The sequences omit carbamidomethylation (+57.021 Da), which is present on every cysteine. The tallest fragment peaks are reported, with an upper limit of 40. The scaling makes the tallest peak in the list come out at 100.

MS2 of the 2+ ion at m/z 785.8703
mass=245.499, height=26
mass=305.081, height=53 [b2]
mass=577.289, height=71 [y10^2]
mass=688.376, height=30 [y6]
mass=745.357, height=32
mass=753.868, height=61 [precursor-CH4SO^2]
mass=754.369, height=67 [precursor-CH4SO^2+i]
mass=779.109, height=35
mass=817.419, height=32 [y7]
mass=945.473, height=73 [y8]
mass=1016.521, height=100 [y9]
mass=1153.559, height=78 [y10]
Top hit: (ac)-M(ox)DIHAQENQTGIR (prob. 0.99)
Modified residues: acetylation on the N-terminus and oxidation on M1
Formula: C63H103N21O24S
Calculated monoisotopic mass: 1569.7206 Da
Mass error: +3.5 ppm
Cleavages seen: 6 of 12
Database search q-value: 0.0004

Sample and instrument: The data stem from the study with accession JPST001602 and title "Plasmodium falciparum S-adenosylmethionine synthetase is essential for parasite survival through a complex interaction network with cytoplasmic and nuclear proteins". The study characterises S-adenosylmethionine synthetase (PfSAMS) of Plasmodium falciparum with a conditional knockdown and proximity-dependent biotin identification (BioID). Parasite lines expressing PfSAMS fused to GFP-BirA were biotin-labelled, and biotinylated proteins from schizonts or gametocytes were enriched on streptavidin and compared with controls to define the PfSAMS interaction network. Recorded for this sample: organism: Plasmodium falciparum; strain: NF54; extract: streptavidin pull-down of biotinylated proteins; method: nanoLC-MS/MS Orbitrap Exploris 480 DDA positive mode. The protein sample was treated with trypsin for digestion. The method of fragmentation was HCD.